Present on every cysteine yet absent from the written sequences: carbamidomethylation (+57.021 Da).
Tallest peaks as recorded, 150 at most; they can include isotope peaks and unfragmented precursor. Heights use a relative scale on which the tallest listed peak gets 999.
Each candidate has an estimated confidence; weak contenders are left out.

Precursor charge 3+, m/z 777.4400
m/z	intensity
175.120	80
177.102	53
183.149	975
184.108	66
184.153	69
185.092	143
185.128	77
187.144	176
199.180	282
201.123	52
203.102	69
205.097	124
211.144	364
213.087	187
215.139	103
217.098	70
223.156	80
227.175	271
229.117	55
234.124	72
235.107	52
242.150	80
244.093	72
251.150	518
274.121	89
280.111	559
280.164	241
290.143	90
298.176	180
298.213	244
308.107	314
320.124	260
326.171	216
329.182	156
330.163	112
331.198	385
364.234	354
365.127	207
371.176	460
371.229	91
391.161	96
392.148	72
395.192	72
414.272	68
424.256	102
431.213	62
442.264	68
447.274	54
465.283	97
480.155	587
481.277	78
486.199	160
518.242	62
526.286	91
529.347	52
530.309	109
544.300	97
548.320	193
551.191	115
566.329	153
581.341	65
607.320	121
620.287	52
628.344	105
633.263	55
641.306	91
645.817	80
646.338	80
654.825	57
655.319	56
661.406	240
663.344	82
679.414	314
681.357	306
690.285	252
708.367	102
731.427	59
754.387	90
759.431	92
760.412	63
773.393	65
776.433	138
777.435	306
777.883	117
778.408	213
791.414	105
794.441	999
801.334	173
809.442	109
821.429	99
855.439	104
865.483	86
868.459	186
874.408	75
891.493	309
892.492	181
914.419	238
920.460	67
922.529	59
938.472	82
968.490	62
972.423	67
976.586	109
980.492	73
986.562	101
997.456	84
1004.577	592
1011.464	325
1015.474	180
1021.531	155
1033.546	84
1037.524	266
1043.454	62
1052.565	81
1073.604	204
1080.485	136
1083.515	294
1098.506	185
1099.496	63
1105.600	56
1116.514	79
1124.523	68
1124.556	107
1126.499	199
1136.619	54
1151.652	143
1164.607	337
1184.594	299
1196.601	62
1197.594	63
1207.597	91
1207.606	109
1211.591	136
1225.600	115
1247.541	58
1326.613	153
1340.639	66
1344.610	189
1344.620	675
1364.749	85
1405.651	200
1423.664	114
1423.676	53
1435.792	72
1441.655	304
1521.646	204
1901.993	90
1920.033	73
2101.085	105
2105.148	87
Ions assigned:
331.20  y3 +PSK
581.34  y5 +HI
809.44  y7 +EV
922.53  y8 +L
1151.65  y10 +TQ
1364.75  y12 +NV
1435.79  y13 +A
1920.03  y17
1052.57  y19++ +AI
227.18  b2 +IL
298.21  b3 +A
1901.99  y17-H2O
199.18  a2
777.44  precursor+++
Peptide matches:
* ILAIQNELANVTQLEVHIPSK [highly likely, 90%]
Mods: none | Calculated monoisotopic mass: 2329.3005 Da | Precursor error: -1.0 ppm | Explained intensity: 9% | Bonds covered: 10 of 20 | From protein: K Homology domain-containing protein (NEMVEDRAFT_v1g211503, A7SFJ6) | Observed mass: 2329.298 Da | Order taken from the database: Q5-L8, N10-V11, T12-Q13, E15-V16, H17-I18, P19-K21

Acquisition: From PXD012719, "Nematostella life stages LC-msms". The sample is from Nematostella vectensis. The digestion used trypsin. Instrument | Q Exactive. The software merged each recognised isotope cluster into one peak at charge 1.